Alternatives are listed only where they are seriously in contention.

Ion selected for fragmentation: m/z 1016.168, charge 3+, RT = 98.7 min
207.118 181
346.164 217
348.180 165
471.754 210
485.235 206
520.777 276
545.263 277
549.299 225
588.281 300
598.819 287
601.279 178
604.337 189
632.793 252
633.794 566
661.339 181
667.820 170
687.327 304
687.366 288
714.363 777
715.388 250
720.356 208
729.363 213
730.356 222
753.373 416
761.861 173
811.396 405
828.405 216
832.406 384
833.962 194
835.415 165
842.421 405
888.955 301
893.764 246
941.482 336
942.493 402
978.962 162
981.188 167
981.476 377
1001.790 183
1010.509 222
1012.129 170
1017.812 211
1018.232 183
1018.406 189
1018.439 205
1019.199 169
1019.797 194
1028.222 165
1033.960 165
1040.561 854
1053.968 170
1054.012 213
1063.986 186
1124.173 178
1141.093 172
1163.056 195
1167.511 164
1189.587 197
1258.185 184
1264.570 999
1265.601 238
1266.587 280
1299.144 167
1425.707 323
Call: C(cam)ALAQGVQIVGVNDPFIPADYMVYMFK - 90%
Modifications: carbamidomethylation on C1
Elemental formula: C140H212N32O38S3
Share of listed intensity explained: 31%
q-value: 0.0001
Fragment annotation:
mz,ion
588.281,y4
601.279,b6
632.793,y10 2+
687.366,y5
811.396,y13 2+
828.405,b8
941.482,b9
942.493,b9 isotope
981.476,y7
1010.509,precursor-NH3 3+
1040.561,b10
1167.511,y9
1264.570,y10
1425.707,b14

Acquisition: Source species: Adineta vaga. Recorded for this sample: material: whole animal soluble protein extract. Protein cleavage by trypsin. Run on timsTOF Pro.